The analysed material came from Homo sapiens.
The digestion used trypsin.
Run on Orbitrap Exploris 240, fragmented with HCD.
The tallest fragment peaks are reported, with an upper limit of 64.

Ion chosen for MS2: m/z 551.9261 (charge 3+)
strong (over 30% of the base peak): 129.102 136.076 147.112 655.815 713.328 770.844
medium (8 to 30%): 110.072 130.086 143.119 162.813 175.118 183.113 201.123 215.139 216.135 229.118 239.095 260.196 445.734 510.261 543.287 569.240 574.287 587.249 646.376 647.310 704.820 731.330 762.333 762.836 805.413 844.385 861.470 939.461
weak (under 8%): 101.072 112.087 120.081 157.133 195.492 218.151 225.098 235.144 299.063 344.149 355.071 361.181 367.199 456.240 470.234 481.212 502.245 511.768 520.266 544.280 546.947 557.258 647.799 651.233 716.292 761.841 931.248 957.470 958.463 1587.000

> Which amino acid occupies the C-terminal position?
That is arginine (R).

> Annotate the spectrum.
y1 at 175.118; y3 at 361.181; y7^2 at 445.734; y8^2 at 510.261; y9^2 at 574.287; y10^2 at 655.815; y11^2 at 713.328; y12^2 at 770.844; b2 at 229.118; b3 at 344.149; y11-17^2 at 704.820; y12-18^2 at 761.841; y12-17^2 at 762.333; b12-18^2 at 731.330; a2 at 201.123; immonium Q at 101.072; immonium R-17 at 112.087; immonium Y at 136.076; y12-17^2+i at 762.836

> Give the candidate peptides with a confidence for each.
LDDYQERMNKGER, probability 0.99